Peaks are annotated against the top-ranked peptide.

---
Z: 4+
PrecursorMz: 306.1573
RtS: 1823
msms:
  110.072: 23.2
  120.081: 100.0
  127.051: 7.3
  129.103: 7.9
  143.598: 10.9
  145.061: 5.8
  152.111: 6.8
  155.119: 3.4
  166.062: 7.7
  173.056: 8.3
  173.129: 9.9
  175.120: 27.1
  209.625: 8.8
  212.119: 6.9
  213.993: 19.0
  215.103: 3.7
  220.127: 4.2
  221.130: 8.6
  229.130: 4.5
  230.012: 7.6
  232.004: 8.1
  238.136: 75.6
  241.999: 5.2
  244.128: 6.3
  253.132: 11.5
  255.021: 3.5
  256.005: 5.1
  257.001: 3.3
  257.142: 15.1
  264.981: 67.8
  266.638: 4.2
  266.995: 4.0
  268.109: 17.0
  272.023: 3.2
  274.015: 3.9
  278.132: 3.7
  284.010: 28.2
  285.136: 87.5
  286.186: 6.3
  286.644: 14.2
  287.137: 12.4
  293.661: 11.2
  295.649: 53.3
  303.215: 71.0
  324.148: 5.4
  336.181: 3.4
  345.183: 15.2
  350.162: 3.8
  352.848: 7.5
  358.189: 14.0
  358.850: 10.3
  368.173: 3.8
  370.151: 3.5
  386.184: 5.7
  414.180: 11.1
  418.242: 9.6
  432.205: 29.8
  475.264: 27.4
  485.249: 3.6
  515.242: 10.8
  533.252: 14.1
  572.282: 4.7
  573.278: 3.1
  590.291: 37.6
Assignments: y1 +R (175.120); y2 +K (303.215); y2^2+ (152.111); y3 +N(deam) (418.242); y3^2+ (209.625); y4 +G (475.264); y4^2+ (238.136); y5 +D (590.291); y5^2+ (295.649); y6^2+ +V (345.183); y9^3+ +HFT (358.850); b2 +FH (285.136); b3 +F (432.205); b4 +T (533.252); y2-NH3 (286.186); y2-NH3^2+ (143.598); y5-H2O (572.282); y5-H2O^2+ (286.644); y5-NH3^2+ (287.137); y6-H2O^2+ (336.181); b4-H2O (515.242); a2 (257.142); internal DG-CO (145.061); internal DG (173.056); internal VD (215.103); internal N(deam)K (244.128); internal HFT-H2O (368.173); internal HFT (386.184); internal HFTV (485.249); imm(H) (110.072); imm(F) (120.081)
Peptide candidates: {"FHFTVDGN(deam)KR": 0.99}
Chemical formula: C55H80N16O16
Calculated mass: 1220.5938 Da
Error: +5.1 ppm
Bond coverage: 9 of 9
Protein match: Succinate dehydrogenase [ubiquinone] flavoprotein subunit, mitochondrial (SDHA, P31040)
Position in protein: 33-42
Species: Homo sapiens
Precursor neutral mass: 1220.600 Da
Order taken from the database: none

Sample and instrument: Sample source (organism): Homo sapiens. Peptide fragmentation: HCD.